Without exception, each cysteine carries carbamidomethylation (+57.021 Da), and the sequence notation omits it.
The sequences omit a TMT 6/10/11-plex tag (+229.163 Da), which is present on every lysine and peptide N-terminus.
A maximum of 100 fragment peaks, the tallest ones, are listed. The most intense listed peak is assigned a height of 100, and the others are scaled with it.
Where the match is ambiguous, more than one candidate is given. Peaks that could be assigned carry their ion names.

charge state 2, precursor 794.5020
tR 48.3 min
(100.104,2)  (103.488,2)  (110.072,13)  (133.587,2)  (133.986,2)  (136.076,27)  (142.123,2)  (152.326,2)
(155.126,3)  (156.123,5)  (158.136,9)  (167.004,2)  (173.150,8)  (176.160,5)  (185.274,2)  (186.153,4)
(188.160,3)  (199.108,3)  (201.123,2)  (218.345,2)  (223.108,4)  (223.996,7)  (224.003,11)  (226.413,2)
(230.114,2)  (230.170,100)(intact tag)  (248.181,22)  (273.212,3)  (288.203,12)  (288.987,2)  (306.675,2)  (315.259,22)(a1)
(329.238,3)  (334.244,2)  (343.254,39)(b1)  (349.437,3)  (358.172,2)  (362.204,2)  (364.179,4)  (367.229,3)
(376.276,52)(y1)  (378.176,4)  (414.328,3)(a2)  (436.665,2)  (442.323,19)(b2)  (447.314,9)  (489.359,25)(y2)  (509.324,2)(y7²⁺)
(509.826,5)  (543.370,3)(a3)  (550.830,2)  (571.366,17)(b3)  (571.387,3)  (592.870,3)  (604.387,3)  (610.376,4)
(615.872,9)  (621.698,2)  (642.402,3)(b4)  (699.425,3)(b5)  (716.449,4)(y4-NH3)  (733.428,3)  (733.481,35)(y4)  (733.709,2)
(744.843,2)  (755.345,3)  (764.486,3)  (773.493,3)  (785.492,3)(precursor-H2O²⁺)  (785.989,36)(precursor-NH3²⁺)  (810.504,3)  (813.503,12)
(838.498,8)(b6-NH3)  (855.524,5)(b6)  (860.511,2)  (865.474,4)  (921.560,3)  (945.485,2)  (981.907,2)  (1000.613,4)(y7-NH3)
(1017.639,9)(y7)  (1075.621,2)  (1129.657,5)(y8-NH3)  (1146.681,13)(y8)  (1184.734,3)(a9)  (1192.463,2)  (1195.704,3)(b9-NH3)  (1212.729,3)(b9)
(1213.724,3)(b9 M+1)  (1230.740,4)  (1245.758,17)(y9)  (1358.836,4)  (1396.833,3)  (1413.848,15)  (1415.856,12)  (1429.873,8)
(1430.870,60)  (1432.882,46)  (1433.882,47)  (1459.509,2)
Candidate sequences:
- LVEAGRPFIK (99%)
Molecular formula: C69[13C]8H128N16[15N]2O17
Explained intensity: 48%
Bond coverage: 8 of 9
Protein match: Short/branched chain specific acyl-CoA dehydrogenase, mitochondrial (Acadsb, Q9DBL1)
Order taken from the database: P7-F8

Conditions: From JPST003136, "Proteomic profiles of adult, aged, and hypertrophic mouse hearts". Organism(s): Mus musculus. Conditions of this sample: strain: C57BL/6J; material: heart left ventricle. Proteolysis: trypsin. Spectra from Q Exactive, fragmentation method HCD.